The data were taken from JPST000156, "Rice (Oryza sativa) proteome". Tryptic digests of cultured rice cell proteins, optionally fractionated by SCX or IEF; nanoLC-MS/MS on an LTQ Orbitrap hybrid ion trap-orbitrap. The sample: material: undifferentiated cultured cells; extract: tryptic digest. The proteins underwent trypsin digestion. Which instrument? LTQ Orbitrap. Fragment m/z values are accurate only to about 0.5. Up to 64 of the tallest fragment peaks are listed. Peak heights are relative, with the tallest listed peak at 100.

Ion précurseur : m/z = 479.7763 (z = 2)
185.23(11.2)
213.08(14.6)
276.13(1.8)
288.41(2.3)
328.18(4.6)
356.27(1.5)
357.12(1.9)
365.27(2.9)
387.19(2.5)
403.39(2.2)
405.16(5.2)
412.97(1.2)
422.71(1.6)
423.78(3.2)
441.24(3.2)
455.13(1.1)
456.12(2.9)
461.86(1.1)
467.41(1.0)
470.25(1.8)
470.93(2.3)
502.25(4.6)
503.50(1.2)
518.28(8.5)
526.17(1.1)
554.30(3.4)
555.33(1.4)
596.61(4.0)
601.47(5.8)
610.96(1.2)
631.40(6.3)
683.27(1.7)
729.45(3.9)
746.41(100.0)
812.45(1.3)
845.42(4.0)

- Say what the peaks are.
  185.23 a2, 213.08 b2, 276.13 y2, 328.18 b3, 387.19 y3-H2O, 405.16 y3, 441.24 b4, 470.93 parent-H2O++, 518.28 y4, 554.30 b5, 555.33 b5 iso1, 631.40 y5, 729.45 y6-NH3, 746.41 y6, 812.45 b7, 845.42 y7

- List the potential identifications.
  LVDLLEEK
Match confidence: 99%
Other candidates: none found